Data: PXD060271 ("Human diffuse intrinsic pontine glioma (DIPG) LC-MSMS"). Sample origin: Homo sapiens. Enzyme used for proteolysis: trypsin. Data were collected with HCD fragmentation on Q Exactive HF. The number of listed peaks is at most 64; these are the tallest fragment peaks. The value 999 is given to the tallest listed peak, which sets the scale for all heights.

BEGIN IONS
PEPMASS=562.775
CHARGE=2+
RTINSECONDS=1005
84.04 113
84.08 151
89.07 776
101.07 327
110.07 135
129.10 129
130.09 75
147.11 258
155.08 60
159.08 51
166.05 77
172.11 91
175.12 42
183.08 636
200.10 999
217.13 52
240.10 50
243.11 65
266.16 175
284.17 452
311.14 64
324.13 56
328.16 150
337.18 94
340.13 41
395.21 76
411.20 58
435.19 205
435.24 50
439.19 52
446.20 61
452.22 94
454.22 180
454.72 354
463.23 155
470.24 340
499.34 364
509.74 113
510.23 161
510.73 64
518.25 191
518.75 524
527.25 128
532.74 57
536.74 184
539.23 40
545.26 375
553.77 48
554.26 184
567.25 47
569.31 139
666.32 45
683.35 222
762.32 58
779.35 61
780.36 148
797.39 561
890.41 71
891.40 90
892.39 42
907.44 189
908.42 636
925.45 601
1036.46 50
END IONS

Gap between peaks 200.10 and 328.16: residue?
Spacing 128.06 -> glutamine (Q), residue mass 128.06.

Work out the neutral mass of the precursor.
With 1.00728 as the proton mass, (m/z − 1.00728) × 2 = 1123.535 Da.

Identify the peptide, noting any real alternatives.
AQQNNVE[+57.0215]HK - highly likely, 90%

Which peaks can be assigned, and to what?
84.04 imm. Q-NH3, 84.08 imm. K-NH3, 101.07 imm. Q, 110.07 imm. H, 129.10 y1-H2O, 130.09 y1-NH3, 147.11 y1, 172.11 a2, 183.08 b2-NH3, 200.10 b2, 243.11 int QN, 266.16 y2-H2O, 284.17 y2, 311.14 b3-NH3, 324.13 int E[+57.0215]H, 328.16 b3, 452.22 y3-H2O, 454.22 y7-H2O^2+, 454.72 y7-NH3^2+, 463.23 y7^2+, 470.24 y3, 518.25 y8-H2O^2+, 518.75 y8-NH3^2+, 527.25 y8^2+, 539.23 b5-NH3, 553.77 prec-H2O^2+, 554.26 prec-NH3^2+, 569.31 y4, 666.32 y5-NH3, 683.35 y5, 780.36 y6-NH3, 797.39 y6, 907.44 y7-H2O, 908.42 y7-NH3, 925.45 y7

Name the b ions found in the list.
b2 and b3.

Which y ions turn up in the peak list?
y1, y2, y3, y4, y5, y6, y7 and y8.

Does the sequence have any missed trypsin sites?
None were missed.

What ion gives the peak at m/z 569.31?
What appears at m/z 569.31 is y4, namely the last 4 residues (VEHK), charge 1+.